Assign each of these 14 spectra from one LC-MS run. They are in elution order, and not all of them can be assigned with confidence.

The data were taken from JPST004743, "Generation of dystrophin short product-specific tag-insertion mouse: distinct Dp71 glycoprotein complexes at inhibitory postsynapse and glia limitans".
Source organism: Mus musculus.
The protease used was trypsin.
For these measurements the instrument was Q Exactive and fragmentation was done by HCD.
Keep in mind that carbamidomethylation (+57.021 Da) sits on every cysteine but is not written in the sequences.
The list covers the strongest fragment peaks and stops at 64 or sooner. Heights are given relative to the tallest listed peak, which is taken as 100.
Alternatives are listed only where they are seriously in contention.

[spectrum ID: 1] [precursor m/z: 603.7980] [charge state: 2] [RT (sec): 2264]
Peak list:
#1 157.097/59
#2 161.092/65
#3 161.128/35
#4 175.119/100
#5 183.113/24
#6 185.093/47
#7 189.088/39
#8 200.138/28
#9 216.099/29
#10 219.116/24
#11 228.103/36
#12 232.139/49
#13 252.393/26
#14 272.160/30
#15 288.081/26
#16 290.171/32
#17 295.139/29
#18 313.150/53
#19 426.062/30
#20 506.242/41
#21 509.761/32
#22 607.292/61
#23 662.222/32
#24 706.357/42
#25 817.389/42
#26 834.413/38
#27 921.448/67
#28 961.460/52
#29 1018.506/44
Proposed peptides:
  STPSQVTSEE[Methyl]K, tentative, 50%
  STPSQVTSEEK[Methyl], tentative, 40%
The site of the modification is ambiguous.
Protein's organism: Mus musculus
Fragment ions (first sequence): 921.448 (y8) | 161.092 (a2) | 607.292 (y5) | 157.097 (internal-PS-CO) | 313.150 (internal-PSQ) | 185.093 (internal-PS) | 1018.506 (y9) | 817.389 (y7-NH3) | 706.357 (y6) | 506.242 (y4) | 189.088 (b2) | 834.413 (y7) | 290.171 (y2) | 509.761 (y9++) | 272.160 (y2-H2O) | 295.139 (y5-H2O++) | 216.099 (internal-SQ)

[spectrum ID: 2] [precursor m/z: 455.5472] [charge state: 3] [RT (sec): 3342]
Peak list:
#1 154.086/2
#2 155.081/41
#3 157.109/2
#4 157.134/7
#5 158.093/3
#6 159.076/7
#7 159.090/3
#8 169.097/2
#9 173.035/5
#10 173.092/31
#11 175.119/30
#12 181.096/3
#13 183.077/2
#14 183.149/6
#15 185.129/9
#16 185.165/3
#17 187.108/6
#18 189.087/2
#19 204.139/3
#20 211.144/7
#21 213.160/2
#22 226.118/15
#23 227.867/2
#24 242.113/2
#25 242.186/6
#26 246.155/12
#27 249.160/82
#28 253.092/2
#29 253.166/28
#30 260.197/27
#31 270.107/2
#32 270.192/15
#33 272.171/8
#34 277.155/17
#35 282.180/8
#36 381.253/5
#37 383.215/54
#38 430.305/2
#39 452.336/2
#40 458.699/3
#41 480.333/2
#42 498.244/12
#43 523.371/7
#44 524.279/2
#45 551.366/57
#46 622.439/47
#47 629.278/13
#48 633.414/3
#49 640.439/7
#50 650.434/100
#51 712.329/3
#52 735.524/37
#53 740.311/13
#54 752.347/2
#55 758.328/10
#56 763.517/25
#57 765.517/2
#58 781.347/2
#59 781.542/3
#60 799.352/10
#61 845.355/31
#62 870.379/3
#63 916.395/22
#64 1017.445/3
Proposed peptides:
  YLATAST[Formyl]MDHAR, fair, 80%
  YLATAS[Formyl]TMDHAR, speculative, 10%
The site of the modification is ambiguous.
Protein's organism: Mus musculus
Fragment ions (first sequence): 249.160 (a2) | 383.215 (y3) | 845.355 (y7) | 175.119 (y1) | 916.395 (y8) | 277.155 (b2) | 740.311 (y6-H2O) | 629.278 (y5) | 498.244 (y4) | 246.155 (y2) | 758.328 (y6) | 1017.445 (y9) | 458.699 (y8++) | 158.093 (y1-NH3) | 157.109 (y1-H2O)

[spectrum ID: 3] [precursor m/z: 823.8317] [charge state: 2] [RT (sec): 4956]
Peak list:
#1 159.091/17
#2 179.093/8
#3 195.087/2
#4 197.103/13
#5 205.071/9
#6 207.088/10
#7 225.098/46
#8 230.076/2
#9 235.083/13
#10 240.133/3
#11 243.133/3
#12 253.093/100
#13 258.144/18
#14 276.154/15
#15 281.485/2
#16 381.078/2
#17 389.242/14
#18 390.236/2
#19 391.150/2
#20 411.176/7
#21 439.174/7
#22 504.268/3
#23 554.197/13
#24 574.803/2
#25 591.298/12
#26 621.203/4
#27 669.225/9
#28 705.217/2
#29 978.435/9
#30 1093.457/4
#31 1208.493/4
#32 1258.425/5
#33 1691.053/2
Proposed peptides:
  [Formyl]-SHWDDGTNDSDLEK, good, 85%
Chemical formula: C67H95N19O30; Theoretical neutral mass: 1645.6492 Da; Mass error: -0.2 ppm; Backbone bonds with an ion: 8 of 13; Protein's organism: Mus musculus; Stretches of unproven order: S1-H2, G6-D9, E13-K14
Fragment ions: 253.093 (b2) | 225.098 (a2) | 258.144 (y2-H2O) | 159.091 (immonium W) | 276.154 (y2) | 389.242 (y3) | 235.083 (b2-H2O) | 554.197 (b4) | 591.298 (y5) | 669.225 (b5) | 978.435 (y9) | 411.176 (a3) | 439.174 (b3) | 1258.425 (b11) | 1208.493 (y11) | 1093.457 (y10) | 621.203 (b11-NH3++) | 504.268 (y4) | 243.133 (internal-LE) | 230.076 (internal-ND)

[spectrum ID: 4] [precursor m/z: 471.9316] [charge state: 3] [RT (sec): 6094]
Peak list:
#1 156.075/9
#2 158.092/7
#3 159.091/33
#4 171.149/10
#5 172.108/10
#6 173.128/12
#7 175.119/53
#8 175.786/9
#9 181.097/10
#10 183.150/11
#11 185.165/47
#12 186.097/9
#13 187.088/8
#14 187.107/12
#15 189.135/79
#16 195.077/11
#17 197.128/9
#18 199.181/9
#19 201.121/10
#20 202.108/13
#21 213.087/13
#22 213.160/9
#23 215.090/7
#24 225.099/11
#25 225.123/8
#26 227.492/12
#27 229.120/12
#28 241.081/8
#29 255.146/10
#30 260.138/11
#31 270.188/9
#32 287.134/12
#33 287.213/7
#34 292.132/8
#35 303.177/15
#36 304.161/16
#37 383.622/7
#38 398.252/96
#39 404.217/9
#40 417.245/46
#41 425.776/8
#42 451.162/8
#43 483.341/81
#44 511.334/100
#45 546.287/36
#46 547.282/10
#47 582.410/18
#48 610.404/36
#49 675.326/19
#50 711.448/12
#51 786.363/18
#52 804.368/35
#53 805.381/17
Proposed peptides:
  RIQLVEEELD[Methyl]R, tentative, 55%
  RIQLVEEELDR[Methyl], speculative, 30%
The site of the modification is ambiguous.
Fragment ions (first sequence): 511.334 (b4) | 398.252 (b3) | 483.341 (a4) | 175.119 (y1) | 185.165 (internal-LV-CO) | 417.245 (y3) | 546.287 (y4) | 610.404 (b5) | 804.368 (y6) | 675.326 (y5) | 582.410 (a5) | 786.363 (y6-H2O) | 304.161 (y2) | 229.120 (internal-VE) | 287.134 (y2-NH3) | 201.121 (internal-VE-CO) | 213.160 (internal-LV) | 270.188 (b2) | 158.092 (y1-NH3)

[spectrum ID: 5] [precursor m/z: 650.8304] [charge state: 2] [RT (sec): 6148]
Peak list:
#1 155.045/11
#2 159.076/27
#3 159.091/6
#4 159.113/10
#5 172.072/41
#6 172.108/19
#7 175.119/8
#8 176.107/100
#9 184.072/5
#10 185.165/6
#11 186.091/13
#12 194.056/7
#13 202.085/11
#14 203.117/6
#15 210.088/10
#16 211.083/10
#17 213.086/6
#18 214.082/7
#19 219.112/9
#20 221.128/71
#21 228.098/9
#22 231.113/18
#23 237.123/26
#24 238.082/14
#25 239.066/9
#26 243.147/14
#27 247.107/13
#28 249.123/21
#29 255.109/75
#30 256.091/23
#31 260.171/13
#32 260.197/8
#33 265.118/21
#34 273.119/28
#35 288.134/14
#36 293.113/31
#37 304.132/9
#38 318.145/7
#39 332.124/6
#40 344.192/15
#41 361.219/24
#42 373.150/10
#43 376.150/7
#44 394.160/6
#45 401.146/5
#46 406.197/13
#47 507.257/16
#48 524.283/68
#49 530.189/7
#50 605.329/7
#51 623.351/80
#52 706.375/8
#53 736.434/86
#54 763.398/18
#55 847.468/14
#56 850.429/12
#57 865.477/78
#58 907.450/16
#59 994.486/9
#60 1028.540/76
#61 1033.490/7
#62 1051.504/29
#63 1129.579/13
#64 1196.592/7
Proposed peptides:
  NGTYELVYTAR[Methyl], fair, 80%
Fragment ions: 736.434 (y6) | 623.351 (y5) | 865.477 (y7) | 1028.540 (y8) | 255.109 (b3-H2O) | 524.283 (y4) | 172.072 (b2) | 293.113 (internal-YE) | 273.119 (b3) | 159.076 (internal-GT) | 237.123 (internal-TY-CO) | 361.219 (y3) | 256.091 (b3-NH3) | 265.118 (internal-TY) | 172.108 (y1-NH3) | 507.257 (y4-NH3) | 344.192 (y3-NH3) | 243.147 (y2-NH3) | 847.468 (y7-H2O) | 260.171 (y2) | 1129.579 (y9) | 406.197 (internal-YEL) | 247.107 (internal-TY-H2O) | 155.045 (b2-NH3) | 376.150 (internal-TYE-H2O) | 394.160 (internal-TYE)

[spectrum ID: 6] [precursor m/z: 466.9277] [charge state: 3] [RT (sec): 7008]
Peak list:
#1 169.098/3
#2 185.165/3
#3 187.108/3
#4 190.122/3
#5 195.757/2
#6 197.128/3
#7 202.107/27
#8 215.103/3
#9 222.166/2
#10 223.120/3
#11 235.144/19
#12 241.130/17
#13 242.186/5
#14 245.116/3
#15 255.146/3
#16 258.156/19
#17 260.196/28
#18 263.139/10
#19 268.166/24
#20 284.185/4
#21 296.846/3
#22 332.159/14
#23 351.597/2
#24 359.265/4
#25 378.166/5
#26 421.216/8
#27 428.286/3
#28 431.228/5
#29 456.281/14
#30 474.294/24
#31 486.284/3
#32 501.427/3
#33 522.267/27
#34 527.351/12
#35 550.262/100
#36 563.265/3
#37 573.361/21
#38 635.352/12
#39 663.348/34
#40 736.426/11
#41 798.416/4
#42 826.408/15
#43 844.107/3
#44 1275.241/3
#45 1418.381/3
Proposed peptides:
  TRYEIYVS[Formyl]VLK, good, 90%
Chemical formula: C65H103N15O19; Theoretical neutral mass: 1397.7555 Da; Mass error: +4.1 ppm; Backbone bonds with an ion: 8 of 10; Protein's organism: Mus musculus; Stretches of unproven order: T1-R2, L10-K11
Fragment ions: 550.262 (b4) | 663.348 (b5) | 260.196 (y2) | 202.107 (b3-H2O++) | 522.267 (a4) | 474.294 (y4) | 573.361 (y5) | 235.144 (internal-YV-CO) | 258.156 (b2) | 241.130 (b2-NH3) | 826.408 (b6) | 456.281 (y4-H2O) | 635.352 (a5) | 736.426 (y6) | 263.139 (internal-YV) | 421.216 (b3) | 242.186 (y2-H2O) | 378.166 (internal-YVS[Formyl]) | 359.265 (y3) | 798.416 (a6) | 187.108 (internal-VS[Formyl]-CO) | 215.103 (internal-VS[Formyl])

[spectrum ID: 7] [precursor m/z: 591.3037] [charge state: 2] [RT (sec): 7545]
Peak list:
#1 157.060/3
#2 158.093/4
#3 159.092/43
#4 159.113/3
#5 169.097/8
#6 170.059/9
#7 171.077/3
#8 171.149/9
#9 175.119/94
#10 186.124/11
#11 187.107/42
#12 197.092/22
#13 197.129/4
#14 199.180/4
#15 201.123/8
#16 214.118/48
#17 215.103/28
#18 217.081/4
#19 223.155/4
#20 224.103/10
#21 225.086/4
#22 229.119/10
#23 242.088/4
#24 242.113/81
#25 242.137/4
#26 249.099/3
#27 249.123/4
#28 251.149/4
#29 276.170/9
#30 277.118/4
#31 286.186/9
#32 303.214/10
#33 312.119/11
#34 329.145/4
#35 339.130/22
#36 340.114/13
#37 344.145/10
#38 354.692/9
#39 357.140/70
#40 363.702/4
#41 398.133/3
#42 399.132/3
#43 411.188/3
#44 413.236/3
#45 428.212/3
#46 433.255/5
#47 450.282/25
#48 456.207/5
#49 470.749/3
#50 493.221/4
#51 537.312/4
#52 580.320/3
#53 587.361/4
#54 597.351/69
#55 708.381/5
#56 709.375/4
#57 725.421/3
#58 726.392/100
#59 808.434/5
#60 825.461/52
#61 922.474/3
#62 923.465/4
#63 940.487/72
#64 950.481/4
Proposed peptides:
  [Formyl]-NVDVEFFKR, fair, 65%
Fragment ions: 726.392 (y5) | 175.119 (y1) | 242.113 (b2) | 940.487 (y7) | 357.140 (b3) | 597.351 (y4) | 825.461 (y6) | 214.118 (a2) | 187.107 (internal-VD-CO) | 215.103 (internal-VD) | 450.282 (y3) | 339.130 (b3-H2O) | 340.114 (b3-NH3) | 303.214 (y2) | 224.103 (b2-H2O) | 229.119 (internal-VE) | 344.145 (internal-DVE) | 354.692 (y5-H2O++) | 286.186 (y2-NH3) | 276.170 (internal-FK) | 201.123 (internal-VE-CO) | 708.381 (y5-H2O) | 456.207 (b4) | 433.255 (y3-NH3) | 808.434 (y6-NH3) | 249.123 (internal-EF-CO) | 329.145 (a3) | 158.093 (y1-NH3) | 225.086 (b2-NH3) | 277.118 (internal-EF) | 363.702 (y5++) | 923.465 (y7-NH3) | 428.212 (a4) | 470.749 (y7++) | 580.320 (y4-NH3) | 922.474 (y7-H2O) | 413.236 (y6++)

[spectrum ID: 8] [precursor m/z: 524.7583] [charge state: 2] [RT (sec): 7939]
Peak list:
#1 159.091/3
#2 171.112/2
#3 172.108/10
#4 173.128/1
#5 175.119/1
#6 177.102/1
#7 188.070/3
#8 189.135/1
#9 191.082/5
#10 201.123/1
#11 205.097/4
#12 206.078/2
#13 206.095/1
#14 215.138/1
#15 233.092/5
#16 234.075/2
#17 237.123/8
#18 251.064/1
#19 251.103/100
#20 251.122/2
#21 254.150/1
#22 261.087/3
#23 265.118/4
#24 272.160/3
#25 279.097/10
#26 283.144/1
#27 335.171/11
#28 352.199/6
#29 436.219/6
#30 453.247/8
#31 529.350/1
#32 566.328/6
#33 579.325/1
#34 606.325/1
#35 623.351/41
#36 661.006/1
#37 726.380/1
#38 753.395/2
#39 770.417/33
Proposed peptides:
  DYFGLTYR[Methyl], good, 90%
Chemical formula: C50H69N11O14; Theoretical neutral mass: 1047.5025 Da; Mass error: -0.5 ppm; Backbone bonds with an ion: 6 of 7; Stretches of unproven order: D1-Y2
Fragment ions: 251.103 (a2) | 623.351 (y5) | 770.417 (y6) | 335.171 (y2-NH3) | 279.097 (b2) | 172.108 (y1-NH3) | 237.123 (internal-TY-CO) | 453.247 (y3) | 566.328 (y4) | 436.219 (y3-NH3) | 352.199 (y2) | 265.118 (internal-TY) | 205.097 (internal-FG) | 272.160 (internal-GLT) | 261.087 (b2-H2O) | 171.112 (internal-GL) | 753.395 (y6-NH3) | 177.102 (internal-FG-CO) | 189.135 (y1) | 254.150 (internal-GLT-H2O) | 606.325 (y5-NH3) | 215.138 (internal-LT)

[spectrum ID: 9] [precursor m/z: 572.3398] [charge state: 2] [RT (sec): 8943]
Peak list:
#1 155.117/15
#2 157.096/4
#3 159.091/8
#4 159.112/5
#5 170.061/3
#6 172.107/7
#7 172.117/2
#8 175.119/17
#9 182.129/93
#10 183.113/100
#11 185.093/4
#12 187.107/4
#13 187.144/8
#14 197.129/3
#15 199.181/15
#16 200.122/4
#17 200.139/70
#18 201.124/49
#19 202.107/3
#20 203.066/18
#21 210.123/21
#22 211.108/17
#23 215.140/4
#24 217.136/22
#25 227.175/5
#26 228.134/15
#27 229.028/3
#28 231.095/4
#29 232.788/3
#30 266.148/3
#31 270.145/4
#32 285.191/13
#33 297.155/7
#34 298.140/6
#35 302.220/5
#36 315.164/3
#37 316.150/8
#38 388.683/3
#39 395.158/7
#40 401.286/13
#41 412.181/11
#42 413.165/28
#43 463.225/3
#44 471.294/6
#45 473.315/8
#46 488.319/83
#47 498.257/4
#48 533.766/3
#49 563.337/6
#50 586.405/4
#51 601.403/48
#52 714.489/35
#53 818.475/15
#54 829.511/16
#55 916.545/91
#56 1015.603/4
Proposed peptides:
  QVSDLISVLR[Methyl], fair, 80%
Fragment ions: 183.113 (internal-IS-H2O) | 916.545 (y8) | 488.319 (y4) | 200.139 (a2) | 201.124 (internal-IS) | 601.403 (y5) | 714.489 (y6) | 413.165 (b4-NH3) | 210.123 (b2-H2O) | 203.066 (internal-SD) | 211.108 (b2-NH3) | 829.511 (y7) | 228.134 (b2) | 199.181 (internal-LI-CO) | 401.286 (y3) | 285.191 (y2-NH3) | 412.181 (b4-H2O) | 316.150 (internal-SDL) | 297.155 (b3-H2O) | 172.107 (y1-NH3) | 298.140 (b3-NH3) | 471.294 (y4-NH3) | 563.337 (p-H2O++) | 302.220 (y2) | 159.112 (internal-VS-CO) | 227.175 (internal-LI) | 187.107 (internal-VS) | 1015.603 (y9) | 315.164 (b3)

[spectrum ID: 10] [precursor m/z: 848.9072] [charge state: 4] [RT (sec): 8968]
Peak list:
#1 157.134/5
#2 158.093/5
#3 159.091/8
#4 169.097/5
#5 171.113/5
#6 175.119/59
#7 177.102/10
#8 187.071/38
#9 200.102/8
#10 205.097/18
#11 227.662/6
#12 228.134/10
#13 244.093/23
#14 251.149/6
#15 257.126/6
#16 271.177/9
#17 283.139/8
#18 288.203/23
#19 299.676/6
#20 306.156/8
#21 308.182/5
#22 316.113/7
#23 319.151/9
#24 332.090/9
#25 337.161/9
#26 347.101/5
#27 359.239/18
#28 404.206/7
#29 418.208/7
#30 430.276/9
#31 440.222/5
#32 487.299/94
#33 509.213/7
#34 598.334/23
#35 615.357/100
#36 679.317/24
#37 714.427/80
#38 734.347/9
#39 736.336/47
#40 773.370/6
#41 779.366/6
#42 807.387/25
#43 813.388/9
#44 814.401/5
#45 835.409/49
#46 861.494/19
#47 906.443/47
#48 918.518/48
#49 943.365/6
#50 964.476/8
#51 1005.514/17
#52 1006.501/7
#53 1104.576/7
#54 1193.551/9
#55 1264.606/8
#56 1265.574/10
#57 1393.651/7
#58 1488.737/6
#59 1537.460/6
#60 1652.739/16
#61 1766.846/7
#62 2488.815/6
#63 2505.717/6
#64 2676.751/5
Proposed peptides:
  AQHGDGLGVAVGEEPAHICVECGEGFVQGAALR picked at isotope +2, firm, 99%
Chemical formula: C143H224N44O48S2; Theoretical neutral mass: 3389.5881 Da; Backbone bonds with an ion: 22 of 32; Protein's organism: Mus musculus; Stretches of unproven order: A1-Q2, G4-D5, G6-L7, G12-H17, C19-V20, G23-E24
Fragment ions: 615.357 (y6) | 487.299 (y5) | 714.427 (y7) | 175.119 (y1) | 835.409 (b9) | 918.518 (y9) | 906.443 (b10) | 736.336 (b8) | 187.071 (internal-GE) | 679.317 (b7) | 288.203 (y2) | 244.093 (internal-GEG) | 598.334 (y6-NH3) | 861.494 (y8) | 205.097 (internal-GF) | 359.239 (y3) | 1005.514 (b11) | 1652.739 (y15) | 1265.574 (b25++) | 228.134 (internal-VQ) | 177.102 (internal-GF-CO) | 813.388 (b17++) | 337.161 (b3) | 319.151 (b3-H2O) | 271.177 (y2-NH3) | 1193.551 (y22++) | 430.276 (y4) | 306.156 (internal-PAH) | 1264.606 (y12) | 200.102 (b2) | 316.113 (internal-GEE) | 509.213 (b5) | 1104.576 (y11) | 418.208 (b9++) | 1393.651 (y13) | 251.149 (internal-HI) | 257.126 (internal-QGA) | 169.097 (internal-PA) | 347.101 (internal-ECG) | 171.113 (internal-GL) | 308.182 (y6++) | 158.093 (y1-NH3)

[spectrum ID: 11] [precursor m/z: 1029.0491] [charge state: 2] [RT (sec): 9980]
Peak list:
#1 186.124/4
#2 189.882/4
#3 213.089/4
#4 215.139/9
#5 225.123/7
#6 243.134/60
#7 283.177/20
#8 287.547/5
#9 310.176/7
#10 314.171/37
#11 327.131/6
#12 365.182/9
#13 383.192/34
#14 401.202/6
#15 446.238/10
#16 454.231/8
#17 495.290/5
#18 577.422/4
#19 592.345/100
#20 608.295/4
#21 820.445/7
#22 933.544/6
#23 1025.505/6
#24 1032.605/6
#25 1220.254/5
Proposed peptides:
  [Formyl]-TLASAGGPDNLVLLDPGKYK, tentative, 40%
Fragment ions: 592.345 (y5) | 243.134 (b2) | 314.171 (b3) | 383.192 (b4-H2O) | 283.177 (internal-PGK) | 446.238 (internal-PGKY) | 215.139 (a2) | 454.231 (b5-H2O) | 820.445 (y7) | 225.123 (b2-H2O) | 310.176 (y2) | 401.202 (b4) | 327.131 (internal-PDN) | 933.544 (y8) | 1032.605 (y9) | 495.290 (y4) | 186.124 (internal-GK) | 213.089 (internal-PD)

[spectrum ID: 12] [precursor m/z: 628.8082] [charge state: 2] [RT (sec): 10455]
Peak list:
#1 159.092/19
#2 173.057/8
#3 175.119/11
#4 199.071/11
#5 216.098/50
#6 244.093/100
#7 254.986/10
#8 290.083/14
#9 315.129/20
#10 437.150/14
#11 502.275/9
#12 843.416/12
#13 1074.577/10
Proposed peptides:
  [Formyl]-SGAAVCEFFLK, speculative, 35%
Fragment ions: 244.093 (b3) | 216.098 (a3) | 315.129 (b4) | 437.150 (internal-CEF) | 290.083 (internal-CE) | 843.416 (y6) | 173.057 (b2)

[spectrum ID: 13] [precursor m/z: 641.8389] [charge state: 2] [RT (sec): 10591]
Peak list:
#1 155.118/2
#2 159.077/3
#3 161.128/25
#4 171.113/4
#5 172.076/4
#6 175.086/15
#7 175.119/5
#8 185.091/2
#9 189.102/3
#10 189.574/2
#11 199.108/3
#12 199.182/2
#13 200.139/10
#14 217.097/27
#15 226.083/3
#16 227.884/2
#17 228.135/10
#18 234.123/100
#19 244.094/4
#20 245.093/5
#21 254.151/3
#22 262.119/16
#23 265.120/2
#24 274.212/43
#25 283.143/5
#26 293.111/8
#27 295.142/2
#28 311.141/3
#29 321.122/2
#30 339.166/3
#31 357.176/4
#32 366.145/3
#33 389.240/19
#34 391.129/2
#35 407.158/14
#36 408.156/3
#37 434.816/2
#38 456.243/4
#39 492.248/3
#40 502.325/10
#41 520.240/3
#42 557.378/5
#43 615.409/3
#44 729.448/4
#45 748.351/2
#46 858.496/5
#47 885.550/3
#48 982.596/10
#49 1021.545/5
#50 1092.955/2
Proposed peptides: unassigned

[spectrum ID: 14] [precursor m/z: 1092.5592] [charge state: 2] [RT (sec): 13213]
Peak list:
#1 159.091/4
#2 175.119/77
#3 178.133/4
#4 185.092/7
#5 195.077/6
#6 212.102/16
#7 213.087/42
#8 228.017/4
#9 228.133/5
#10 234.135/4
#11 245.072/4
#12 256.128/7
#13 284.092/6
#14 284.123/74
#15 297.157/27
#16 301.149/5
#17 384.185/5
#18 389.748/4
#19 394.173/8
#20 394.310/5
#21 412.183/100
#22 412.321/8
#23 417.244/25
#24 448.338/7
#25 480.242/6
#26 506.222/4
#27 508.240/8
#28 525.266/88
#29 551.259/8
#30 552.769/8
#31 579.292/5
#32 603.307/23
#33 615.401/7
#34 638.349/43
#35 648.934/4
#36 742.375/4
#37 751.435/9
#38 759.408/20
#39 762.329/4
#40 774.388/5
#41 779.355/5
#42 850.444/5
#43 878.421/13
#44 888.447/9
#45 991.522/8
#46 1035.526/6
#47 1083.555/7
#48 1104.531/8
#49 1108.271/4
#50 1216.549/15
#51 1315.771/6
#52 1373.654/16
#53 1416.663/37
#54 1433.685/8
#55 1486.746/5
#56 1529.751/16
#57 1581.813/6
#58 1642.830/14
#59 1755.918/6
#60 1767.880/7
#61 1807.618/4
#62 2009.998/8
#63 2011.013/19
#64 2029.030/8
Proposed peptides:
  [Formyl]-SPAQILISLESEERGELER, good, 85%
Chemical formula: C92H154N26O35; Theoretical neutral mass: 2183.1070 Da; Mass error: -1.4 ppm; Backbone bonds with an ion: 12 of 18; Protein's organism: Mus musculus; Stretches of unproven order: S1-P2, S8-E10, S11-E12, G15-E16, L17-E18
Fragment ions: 412.183 (b4) | 525.266 (b5) | 175.119 (y1) | 284.123 (b3) | 638.349 (b6) | 213.087 (b2) | 1416.663 (y12-NH3) | 297.157 (internal-PAQ) | 417.244 (y3) | 603.307 (y5) | 759.408 (y6) | 2011.013 (b18 13C) | 1529.751 (y13-NH3) | 1216.549 (y10-NH3) | 1642.830 (y14-NH3) | 751.435 (b7) | 888.447 (y7) | 2009.998 (b18) | 1104.531 (y9) | 394.173 (b4-H2O) | 508.240 (b5-NH3) | 1433.685 (y12) | 552.769 (y9++) | 185.092 (a2) | 1767.880 (b16) | 256.128 (a3) | 1083.555 (p-H2O++) | 195.077 (b2-H2O) | 1755.918 (y15-NH3) | 1581.813 (b14) | 384.185 (a4) | 742.375 (y6-NH3)